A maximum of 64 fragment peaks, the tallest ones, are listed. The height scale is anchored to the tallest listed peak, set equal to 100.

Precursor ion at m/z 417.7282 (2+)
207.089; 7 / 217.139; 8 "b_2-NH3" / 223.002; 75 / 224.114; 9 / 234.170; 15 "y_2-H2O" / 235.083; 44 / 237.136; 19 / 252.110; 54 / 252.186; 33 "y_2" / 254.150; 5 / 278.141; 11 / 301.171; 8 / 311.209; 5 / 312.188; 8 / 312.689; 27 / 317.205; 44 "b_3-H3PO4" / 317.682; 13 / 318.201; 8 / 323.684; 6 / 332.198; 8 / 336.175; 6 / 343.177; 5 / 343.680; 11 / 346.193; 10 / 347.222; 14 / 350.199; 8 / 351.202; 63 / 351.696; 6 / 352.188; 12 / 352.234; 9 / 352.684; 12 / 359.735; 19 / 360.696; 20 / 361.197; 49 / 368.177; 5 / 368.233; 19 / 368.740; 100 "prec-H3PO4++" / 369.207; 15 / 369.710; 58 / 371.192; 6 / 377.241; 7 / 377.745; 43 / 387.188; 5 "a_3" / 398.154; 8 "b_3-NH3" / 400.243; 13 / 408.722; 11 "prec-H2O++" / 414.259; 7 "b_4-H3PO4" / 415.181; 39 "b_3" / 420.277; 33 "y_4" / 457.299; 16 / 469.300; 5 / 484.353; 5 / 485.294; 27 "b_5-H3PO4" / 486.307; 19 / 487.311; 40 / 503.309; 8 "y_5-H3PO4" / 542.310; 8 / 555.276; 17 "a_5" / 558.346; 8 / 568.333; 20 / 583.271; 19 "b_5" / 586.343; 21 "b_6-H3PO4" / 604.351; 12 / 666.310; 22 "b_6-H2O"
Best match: AR[+6.0201]T[+79.9663]PATK[+4.0251] (confidence 99%)
Modifications: a heavy SILAC label on R2, phosphorylation on T3 and a SILAC label on K7; Chemical formula: C25[13C]6H54[2H]4N11O13P; Monoisotopic mass: 833.4406 Da; Matched intensity: 33%; Protein: Eukaryotic translation initiation factor 4 gamma 1 (EIF4G1, Q04637); Residues the ladder does not order: A1-T3, P4-A5, T6-K7

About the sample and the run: The sample under study is from Homo sapiens. Experimental condition: strain: Jurkat (CD22BBz CAR clone) co-incubated with NALM6; material: cells; time: 15 min co-incubation; extract: phosphopeptides (TiO2 and Fe-NTA enrichment); fraction: high pH fraction 11. The proteins were cleaved with trypsin. Instrument = Q Exactive HF-X; fragmentation = HCD.